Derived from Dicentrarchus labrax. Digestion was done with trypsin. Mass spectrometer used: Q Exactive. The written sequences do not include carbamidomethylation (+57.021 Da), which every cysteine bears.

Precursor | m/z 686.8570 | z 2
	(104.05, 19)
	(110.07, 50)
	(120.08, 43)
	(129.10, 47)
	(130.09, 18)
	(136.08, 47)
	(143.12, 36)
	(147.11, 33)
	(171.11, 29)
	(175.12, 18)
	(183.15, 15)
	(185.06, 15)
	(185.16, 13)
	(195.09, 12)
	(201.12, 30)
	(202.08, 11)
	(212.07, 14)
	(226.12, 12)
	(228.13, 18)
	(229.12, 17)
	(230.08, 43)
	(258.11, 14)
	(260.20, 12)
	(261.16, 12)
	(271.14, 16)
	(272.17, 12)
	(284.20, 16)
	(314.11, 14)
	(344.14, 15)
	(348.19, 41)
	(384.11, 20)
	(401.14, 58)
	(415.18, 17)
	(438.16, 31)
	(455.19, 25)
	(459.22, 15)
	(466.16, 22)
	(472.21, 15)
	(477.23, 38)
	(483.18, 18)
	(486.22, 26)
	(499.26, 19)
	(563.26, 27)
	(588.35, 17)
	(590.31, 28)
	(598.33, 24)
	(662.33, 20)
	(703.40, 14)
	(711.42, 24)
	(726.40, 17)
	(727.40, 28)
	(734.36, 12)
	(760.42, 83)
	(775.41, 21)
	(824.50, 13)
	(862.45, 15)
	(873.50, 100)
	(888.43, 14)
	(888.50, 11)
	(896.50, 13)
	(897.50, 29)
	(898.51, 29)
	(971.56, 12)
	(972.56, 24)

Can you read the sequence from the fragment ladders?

Precursor neutral mass is 1371.699 Da (m/z 686.8570, charge state 2+).

Reading from the C-terminal end, the y series starts at water plus a proton (19.018):
y1 147.11: +128.09 = K
y2 261.16: +114.05 = N
y3 348.19: +87.03 = S
y4 477.23: +129.04 = E
y5 590.31: +113.08 = L/I
y6 703.40: +113.09 = L/I
y7 760.42: +57.02 = G
y8 873.50: +113.08 = L/I
y9 972.56: +99.06 = V
Final y -> MH+: 400.15 = a gap, not read here

b ladder, read from the N-terminal end, beginning with a proton (1.007):
b2 230.08: +229.07 = a gap consistent with D + N
b4 401.14: +171.06 = a gap consistent with G + N

The steps fix <229.07><171.06>VLGLLESNK, where a mass stands for residues that they leave open. Each L may be isoleucine.

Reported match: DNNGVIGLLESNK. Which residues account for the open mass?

229.07: DN, 229.070 by calculation
171.06: NG, 171.064 by calculation
The peptide's calculated mass is 1371.699 Da.

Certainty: 0.99
Fragment ions: 129.10 y(1)-H2O; 130.09 y(1)-NH3; 147.11 y(1); 202.08 a(2); 212.07 b(2)-H2O; 230.08 b(2); 261.16 y(2); 271.14 int NGV; 284.20 int IGL; 348.19 y(3); 384.11 b(4)-NH3; 401.14 b(4); 459.22 y(4)-H2O; 477.23 y(4); 483.18 b(5)-NH3; 590.31 y(5); 703.40 y(6); 760.42 y(7); 873.50 y(8); 972.56 y(9)